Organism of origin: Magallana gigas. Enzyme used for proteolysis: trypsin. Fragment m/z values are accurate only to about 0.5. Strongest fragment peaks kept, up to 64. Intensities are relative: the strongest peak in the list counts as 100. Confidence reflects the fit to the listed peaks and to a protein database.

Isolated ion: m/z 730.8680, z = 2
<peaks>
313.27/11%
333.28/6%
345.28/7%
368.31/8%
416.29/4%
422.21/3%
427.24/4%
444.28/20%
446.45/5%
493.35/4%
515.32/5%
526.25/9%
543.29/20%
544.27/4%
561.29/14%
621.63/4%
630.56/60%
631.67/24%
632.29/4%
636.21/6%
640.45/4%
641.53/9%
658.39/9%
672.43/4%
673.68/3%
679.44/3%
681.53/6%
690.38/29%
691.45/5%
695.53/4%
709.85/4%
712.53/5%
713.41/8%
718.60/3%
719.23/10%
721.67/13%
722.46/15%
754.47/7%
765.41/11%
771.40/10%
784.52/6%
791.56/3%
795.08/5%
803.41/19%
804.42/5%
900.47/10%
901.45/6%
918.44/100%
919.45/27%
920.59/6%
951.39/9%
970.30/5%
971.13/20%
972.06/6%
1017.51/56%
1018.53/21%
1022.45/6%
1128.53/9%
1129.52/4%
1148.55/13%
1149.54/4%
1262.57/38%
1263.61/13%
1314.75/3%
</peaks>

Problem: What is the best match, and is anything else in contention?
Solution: {"VVNMVDIEDLGEK": "99%"}

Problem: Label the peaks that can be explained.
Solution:
y3 333.28
y5 561.29
y6 690.38
y7 803.41
y8 918.44
y9 1017.51
y10 1148.55
y11 1262.57
y12²⁺ 681.53
b3 313.27
b4 444.28
b5 543.29
b6 658.39
b7 771.40
b8 900.47
b10 1128.53
b12 1314.75
b4-NH3 427.24
b5-NH3 526.25
b6-H2O 640.45
b7-NH3 754.47
a4 416.29
a5 515.32
prec-H2O²⁺ 721.67
y6 M+1 691.45
y7 M+1 804.42
y8 M+1 919.45
y9 M+1 1018.53
b10 M+1 1129.52
y10 M+1 1149.54
y11 M+1 1263.61